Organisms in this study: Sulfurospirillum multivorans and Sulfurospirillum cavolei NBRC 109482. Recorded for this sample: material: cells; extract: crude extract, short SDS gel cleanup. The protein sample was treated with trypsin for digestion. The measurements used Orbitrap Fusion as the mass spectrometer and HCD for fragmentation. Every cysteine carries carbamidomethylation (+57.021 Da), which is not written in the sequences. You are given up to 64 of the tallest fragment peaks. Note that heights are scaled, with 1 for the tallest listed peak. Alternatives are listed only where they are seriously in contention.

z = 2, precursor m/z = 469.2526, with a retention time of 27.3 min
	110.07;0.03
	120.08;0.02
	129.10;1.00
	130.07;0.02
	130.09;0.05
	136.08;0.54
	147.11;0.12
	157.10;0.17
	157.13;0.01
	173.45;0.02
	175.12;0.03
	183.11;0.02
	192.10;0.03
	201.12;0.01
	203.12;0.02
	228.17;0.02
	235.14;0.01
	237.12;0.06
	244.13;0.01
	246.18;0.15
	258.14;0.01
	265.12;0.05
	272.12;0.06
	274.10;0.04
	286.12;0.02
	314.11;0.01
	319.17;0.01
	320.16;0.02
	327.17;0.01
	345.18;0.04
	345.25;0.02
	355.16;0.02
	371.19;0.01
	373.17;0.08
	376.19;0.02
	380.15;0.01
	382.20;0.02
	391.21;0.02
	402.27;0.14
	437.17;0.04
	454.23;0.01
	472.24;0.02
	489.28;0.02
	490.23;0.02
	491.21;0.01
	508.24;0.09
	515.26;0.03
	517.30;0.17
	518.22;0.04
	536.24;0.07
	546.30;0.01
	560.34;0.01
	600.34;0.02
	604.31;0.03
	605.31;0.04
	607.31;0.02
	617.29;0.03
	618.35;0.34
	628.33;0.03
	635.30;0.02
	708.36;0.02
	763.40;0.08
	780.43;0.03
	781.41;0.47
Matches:
#1 GVYTDGVVK, probability 99%
PTMs: none | Molecular formula: C42H68N10O14 | Theoretical neutral mass: 936.4916 Da | Share of listed intensity explained: 84% | Source protein: Outer membrane protein (SMUL_0192, A0AA86AJC3) | Location: 165-173 | Species: Sulfurospirillum multivorans | Order taken from the database: G1-V2
Peak annotations: 129.10 a2 | 130.09 y1-NH3 | 136.08 imm. Y | 147.11 y1 | 157.10 b2 | 228.17 y2-H2O | 237.12 internal-YT-CO | 246.18 y2 | 265.12 internal-YT | 272.12 internal-DGV | 274.10 internal-TDG | 320.16 b3 | 345.25 y3 | 371.19 internal-DGVV | 373.17 internal-TDGV | 380.15 internal-YTD | 382.20 y7-H2O++ | 391.21 y7++ | 402.27 y4 | 437.17 internal-YTDG | 508.24 a5 | 517.30 y5 | 518.22 b5-H2O | 536.24 b5 | 600.34 y6-H2O | 618.35 y6 | 763.40 y7-H2O | 781.41 y7